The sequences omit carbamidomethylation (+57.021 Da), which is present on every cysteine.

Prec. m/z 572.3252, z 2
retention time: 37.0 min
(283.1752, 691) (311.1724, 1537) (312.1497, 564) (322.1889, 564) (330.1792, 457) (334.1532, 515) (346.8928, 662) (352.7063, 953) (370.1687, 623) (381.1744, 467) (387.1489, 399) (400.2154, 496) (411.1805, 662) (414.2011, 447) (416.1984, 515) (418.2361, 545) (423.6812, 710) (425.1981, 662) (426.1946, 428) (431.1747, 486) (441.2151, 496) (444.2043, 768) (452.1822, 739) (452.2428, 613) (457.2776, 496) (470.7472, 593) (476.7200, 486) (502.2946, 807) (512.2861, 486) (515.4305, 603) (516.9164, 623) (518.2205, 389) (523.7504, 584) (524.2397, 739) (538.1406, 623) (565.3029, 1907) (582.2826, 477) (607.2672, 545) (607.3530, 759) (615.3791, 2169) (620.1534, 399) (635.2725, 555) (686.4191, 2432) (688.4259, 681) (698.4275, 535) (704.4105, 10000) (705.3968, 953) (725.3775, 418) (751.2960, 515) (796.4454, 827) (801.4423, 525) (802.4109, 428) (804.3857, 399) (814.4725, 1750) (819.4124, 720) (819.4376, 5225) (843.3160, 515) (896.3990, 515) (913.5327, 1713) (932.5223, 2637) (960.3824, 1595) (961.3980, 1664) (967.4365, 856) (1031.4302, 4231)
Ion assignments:
y6	686.4191
y5	615.3791
y7	814.4725
y8	913.5327
y4	502.2946
b3-H2O	312.1497
y8²⁺	457.2776
Best match: ETVQALDVLR
Reliability: fairly confident
Chemical formula: C49H86N14O17 | Precursor mass error: +5.5 ppm | Organism: Caulobacter vibrioides | Observed mass: 1142.636 Da

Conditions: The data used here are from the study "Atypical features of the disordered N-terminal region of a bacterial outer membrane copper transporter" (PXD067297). Biological source: Caulobacter vibrioides NA1000. The peptides result from digestion with trypsin. Instrument for these spectra: timsTOF Pro.